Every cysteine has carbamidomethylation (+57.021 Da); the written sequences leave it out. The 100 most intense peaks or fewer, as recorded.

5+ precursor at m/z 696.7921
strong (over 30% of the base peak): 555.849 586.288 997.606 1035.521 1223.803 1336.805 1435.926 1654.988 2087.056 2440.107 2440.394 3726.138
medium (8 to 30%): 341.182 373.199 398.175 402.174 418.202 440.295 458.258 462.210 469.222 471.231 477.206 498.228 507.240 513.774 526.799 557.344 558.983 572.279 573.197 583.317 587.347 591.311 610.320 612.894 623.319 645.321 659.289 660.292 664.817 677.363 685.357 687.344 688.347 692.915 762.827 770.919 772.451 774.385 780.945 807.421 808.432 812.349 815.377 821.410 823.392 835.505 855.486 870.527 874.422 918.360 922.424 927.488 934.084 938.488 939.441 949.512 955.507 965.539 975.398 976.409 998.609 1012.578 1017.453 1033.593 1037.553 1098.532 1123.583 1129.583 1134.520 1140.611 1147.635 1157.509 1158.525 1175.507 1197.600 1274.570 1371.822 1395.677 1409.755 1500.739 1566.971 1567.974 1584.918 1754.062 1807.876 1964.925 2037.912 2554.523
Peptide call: VAEGTQVLELPFKGDDITMVLILPKPEKSLAK
Posterior probability: 90%
Mods: none
Formula: C159H267N37O47S
Bonds covered: 9 of 31
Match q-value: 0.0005
Order not shown by the fragments: V1-Q6, L8-E9, P11-T18, V20-I22, P24-K25, P26-K32
What each peak is: [(772.451, "y7"), (997.606, "y9"), (555.849, "y10²⁺"), (1435.926, "y13"), (1566.971, "y14"), (2440.394, "y22"), (586.288, "b6"), (685.357, "b7"), (927.488, "b9"), (998.609, "y9 13C"), (1567.974, "y14 13C")]

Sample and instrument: Material from Homo sapiens was analysed. The enzyme used for digestion was trypsin. Which instrument? maXis.